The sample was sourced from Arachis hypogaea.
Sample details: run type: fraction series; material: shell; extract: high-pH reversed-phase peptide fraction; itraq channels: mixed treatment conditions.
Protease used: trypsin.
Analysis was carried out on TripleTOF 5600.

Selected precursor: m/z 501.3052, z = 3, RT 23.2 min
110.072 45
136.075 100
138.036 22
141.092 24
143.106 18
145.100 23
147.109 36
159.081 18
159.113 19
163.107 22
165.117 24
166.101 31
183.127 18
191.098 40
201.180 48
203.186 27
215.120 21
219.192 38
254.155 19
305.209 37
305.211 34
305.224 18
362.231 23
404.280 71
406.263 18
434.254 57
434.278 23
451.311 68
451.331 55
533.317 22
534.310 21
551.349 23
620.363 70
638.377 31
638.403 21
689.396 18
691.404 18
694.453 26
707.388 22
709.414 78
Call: (+304.21)-VFSAVGSVK(+304.21) (confidence 90%)
Calculated monoisotopic mass: 1500.9125 Da
Precursor error: -12.5 ppm
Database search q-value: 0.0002
Neutral mass: 1500.894 Da
Fragment assignments: whole tag at 305.21, b1 at 404.28, y1 at 451.31, b2 at 551.35, b3-H2O at 620.36, b3 at 638.38, b4-H2O at 691.40, b4 at 709.41